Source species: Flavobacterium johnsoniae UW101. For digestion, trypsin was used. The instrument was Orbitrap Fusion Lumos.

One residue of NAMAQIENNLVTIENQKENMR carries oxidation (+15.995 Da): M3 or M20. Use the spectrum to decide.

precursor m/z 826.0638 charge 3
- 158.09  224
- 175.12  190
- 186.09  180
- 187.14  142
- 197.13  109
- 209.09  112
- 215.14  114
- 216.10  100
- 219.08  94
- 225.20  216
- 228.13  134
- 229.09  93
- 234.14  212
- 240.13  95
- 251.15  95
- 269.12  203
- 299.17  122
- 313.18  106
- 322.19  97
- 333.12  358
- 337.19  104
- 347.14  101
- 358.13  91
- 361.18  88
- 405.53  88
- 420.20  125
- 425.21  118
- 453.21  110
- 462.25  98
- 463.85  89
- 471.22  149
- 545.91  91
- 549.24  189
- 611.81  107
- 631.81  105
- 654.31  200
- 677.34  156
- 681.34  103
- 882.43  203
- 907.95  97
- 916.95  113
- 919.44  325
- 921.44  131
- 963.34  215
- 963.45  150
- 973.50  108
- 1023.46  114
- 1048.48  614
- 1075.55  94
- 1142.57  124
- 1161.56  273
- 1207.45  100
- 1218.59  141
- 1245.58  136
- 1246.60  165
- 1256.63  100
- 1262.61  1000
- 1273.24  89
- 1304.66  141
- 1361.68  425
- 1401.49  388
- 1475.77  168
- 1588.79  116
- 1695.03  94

y8 at 1048.48, y10 at 1262.61 and y11 at 1361.68 will fit M3 but will not fit M20. Answer: M3 (NAM(ox)AQIENNLVTIENQKENMR).

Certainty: confident, 99%
Identified fragments: 158.09 [a2] | 175.12 [y1] | 186.09 [b2] | 187.14 [TI-CO internal] | 197.13 [TI-H2O internal] | 215.14 [TI internal] | 219.08 [AM(ox) internal] | 228.13 [NL internal] | 229.09 [NN internal] | 269.12 [b3-CH4SO] | 313.18 [AQI internal] | 333.12 [b3] | 347.14 [M(ox)AQ internal] | 358.13 [ENN internal] | 420.20 [y3] | 471.22 [IENN internal] | 549.24 [y4] | 631.81 [y10(2+)] | 677.34 [y5] | 681.34 [y11(2+)] | 919.44 [y7] | 1048.48 [y8] | 1161.56 [y9] | 1245.58 [y10-NH3] | 1262.61 [y10] | 1361.68 [y11]